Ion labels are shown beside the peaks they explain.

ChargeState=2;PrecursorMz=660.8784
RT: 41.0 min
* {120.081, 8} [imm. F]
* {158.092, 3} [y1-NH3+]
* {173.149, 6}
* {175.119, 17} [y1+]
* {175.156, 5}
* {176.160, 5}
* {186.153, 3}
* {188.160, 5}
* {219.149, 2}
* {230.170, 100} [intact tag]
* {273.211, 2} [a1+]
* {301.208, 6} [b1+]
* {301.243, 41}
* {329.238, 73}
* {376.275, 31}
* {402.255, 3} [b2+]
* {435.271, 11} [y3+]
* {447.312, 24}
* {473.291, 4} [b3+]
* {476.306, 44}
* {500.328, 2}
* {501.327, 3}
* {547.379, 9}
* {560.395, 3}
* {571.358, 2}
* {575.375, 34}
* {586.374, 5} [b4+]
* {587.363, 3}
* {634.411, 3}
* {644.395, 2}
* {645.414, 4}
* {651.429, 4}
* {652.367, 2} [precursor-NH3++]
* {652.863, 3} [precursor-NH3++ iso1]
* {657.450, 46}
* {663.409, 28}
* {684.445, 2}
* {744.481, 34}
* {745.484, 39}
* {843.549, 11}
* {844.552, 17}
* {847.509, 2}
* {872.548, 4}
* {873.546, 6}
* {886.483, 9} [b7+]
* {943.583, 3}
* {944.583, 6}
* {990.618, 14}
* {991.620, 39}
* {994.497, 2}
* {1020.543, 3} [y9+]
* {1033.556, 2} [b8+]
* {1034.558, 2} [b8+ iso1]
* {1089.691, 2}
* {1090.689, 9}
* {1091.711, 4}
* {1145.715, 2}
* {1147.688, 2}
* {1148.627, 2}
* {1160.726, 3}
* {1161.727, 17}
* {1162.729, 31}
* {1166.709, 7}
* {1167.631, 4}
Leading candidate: [TMT6plex]-ATALANDFLR (good)
Modifications: a TMT 6/10/11-plex tag on the N-terminus
Mass error: +1.7 ppm
Intensity explained: 22%
Bonds covered: 7 of 9
Taxon: Mus musculus
Measured neutral mass: 1319.742 Da
Residues the ladder does not order: A5-D7
Probably mixed in: [TMT6plex]-VFVSPLAK[TMT6plex] (2+), giving 376.275 y1+; 447.312 y2+; 476.306 b2+; 560.395 y3+; 575.375 b3+; 657.450 y4+; 744.481 y5+; 843.549 y6+; 872.548 b6+; 943.583 b7+; 990.618 y7+

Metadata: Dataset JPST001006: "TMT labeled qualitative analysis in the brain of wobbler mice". Sample from Mus musculus. Recorded for this sample: material: brain; tmt mix: wobbler and wild type; fraction: 12. The sample was digested using trypsin. Mass spectrometer: Q Exactive.